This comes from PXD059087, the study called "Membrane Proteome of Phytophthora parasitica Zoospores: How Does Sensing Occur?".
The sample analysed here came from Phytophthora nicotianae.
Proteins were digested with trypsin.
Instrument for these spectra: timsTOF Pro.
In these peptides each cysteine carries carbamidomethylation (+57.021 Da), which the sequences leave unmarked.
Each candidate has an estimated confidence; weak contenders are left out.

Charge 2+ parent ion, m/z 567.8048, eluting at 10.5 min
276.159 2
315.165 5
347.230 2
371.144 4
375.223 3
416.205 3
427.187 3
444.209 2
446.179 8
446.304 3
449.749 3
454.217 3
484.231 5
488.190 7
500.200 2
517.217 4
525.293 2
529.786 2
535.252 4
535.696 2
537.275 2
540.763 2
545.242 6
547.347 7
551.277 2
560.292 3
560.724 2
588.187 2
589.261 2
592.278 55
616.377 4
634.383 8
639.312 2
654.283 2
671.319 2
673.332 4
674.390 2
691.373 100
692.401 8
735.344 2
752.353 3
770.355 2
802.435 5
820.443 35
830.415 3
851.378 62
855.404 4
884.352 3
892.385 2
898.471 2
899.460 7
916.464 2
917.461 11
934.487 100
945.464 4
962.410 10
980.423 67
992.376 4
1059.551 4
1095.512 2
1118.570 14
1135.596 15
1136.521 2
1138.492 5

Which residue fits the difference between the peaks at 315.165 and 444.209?
The separation is 129.044, consistent with glutamate (E) at residue mass 129.043.

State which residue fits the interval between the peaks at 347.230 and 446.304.
The two peaks differ by 99.074; this matches valine (V), residue mass 99.068.

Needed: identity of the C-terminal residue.
That is lysine (K).

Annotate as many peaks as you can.
- 347.230: y3 +TVK
- 446.304: y4 +V
- 547.347: y5 +T
- 634.383: y6 +S
- 820.443: y8 +EG
- 934.487: y9 +N
- 315.165: b3 +SIN
- 444.209: b4 +E
- 802.435: y8-H2O
- 917.461: y9-NH3
- 427.187: b4-NH3

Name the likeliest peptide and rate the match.
SINEGSTVTVK [99%]

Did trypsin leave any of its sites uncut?
No.

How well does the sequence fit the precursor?
From the calculated m/z, 567.8037, an error of +2.0 ppm follows.

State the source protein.
Cytochrome b-c1 complex subunit Rieske, mitochondrial (AM587_10011233, W2M1B7), residues 99 to 109 (shared; other genes: 1).